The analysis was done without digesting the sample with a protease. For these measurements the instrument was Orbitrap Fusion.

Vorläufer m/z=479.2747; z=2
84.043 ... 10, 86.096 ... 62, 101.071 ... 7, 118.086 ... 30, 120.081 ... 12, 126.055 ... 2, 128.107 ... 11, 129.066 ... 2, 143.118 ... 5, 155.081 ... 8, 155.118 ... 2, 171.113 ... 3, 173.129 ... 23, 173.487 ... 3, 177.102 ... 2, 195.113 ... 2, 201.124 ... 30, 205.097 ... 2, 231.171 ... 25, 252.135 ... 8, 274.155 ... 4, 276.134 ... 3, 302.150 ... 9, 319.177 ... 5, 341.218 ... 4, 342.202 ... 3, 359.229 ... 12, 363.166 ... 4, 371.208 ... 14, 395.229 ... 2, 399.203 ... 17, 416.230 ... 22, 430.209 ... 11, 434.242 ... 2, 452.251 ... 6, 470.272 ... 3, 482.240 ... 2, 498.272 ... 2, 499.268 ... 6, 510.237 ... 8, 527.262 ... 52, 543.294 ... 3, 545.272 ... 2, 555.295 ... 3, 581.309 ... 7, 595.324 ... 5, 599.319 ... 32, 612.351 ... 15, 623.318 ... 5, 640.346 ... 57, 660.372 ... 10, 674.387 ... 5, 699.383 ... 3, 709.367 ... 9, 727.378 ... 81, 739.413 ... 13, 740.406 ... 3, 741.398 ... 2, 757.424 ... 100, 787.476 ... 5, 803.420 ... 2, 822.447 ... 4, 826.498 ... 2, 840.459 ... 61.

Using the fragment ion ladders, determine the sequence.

Precursor record: m/z 479.2747 | charge 2+ | neutral mass 956.535 Da.

y ladder, starting at 19.018 for water plus a proton, read from the C-terminus:
y1 118.086: +99.068 = V
y2 231.171: +113.085 = L/I
y3 359.229: +128.058 = Q
y ion 660.372: +301.143 = an unassigned stretch
y ion 757.424: +97.052 = P
Step from the final y ion to the whole peptide (MH+): 200.12 = a gap (could be L/I + S, or T + V, in either order)

From a start of one proton (1.007), the b ions read from the N-terminal end:
b2 201.124: +200.117 = a gap (could be L/I + S, or T + V, in either order)
b4 395.229: +194.105 = maybe P + P
b5 452.251: +57.022 = G
b6 599.319: +147.068 = F
b7 727.378: +128.059 = Q
b8 840.459: +113.081 = L/I
Remaining mass between the last b ion and MH+ - H2O: 99.07 = V

From b 395.229, y 660.372 and the neutral mass: 97.05 = P

So far the sequence reads [gap 200.117]PPGFQLV, with masses in place of the unread parts. Any L could be I.

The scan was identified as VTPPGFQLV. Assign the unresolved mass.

The gap of 200.117 is VT, calculated 200.116.
Calculated mass 956.533 Da; observed 956.535 Da.

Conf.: 0.99
Peaks accounted for:
y1 +V	118.086
y2 +L	231.171
y3 +Q	359.229
y6 +PGF	660.372
y7 +P	757.424
b2 +VT	201.124
b4 +PP	395.229
b5 +G	452.251
b6 +F	599.319
b7 +Q	727.378
b8 +L	840.459
y3-H2O	341.218
y3-NH3	342.202
b5-H2O	434.242
b6-H2O	581.309
b7-H2O	709.367
b8-H2O	822.447
a2	173.129
a7	699.383
parent-H2O^2	470.272
int. PG	155.081
int. GF-CO	177.102
int. PP	195.113
int. GF	205.097
int. PPG	252.135
int. FQ	276.134
int. PGF	302.150
int. PPGF	399.203
int. PGFQ	430.209
int. PPGFQ	527.262
int. PGFQL	543.294
int. PPGFQL	640.346
immonium L/I	86.096
immonium Q	101.071
immonium F	120.081